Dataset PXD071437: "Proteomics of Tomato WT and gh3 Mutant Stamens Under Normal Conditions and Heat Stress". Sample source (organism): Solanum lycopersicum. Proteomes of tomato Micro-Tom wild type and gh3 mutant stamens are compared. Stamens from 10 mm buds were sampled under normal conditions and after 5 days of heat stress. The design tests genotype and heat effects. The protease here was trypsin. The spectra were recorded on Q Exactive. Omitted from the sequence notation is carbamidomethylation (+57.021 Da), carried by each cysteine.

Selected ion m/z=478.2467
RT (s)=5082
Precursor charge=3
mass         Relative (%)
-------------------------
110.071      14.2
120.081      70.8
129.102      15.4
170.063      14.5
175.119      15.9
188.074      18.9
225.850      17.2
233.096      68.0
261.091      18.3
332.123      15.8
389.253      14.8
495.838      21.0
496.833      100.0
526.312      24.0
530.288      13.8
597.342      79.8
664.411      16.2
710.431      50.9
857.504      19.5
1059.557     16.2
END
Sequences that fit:
* MELDSFIAHITR 99%
Precursor mass error: +0.2 ppm
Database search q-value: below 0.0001
Residues whose order the peaks leave open: M1-E2, D4-S5, I10-T11
Peak identities: [(110.071, "Imm-H"), (120.081, "Imm-F"), (175.119, "y1"), (233.096, "a2"), (261.091, "b2"), (389.253, "y3"), (526.312, "y4"), (530.288, "y9(2+)"), (597.342, "y5"), (710.431, "y6"), (857.504, "y7"), (1059.557, "y9")]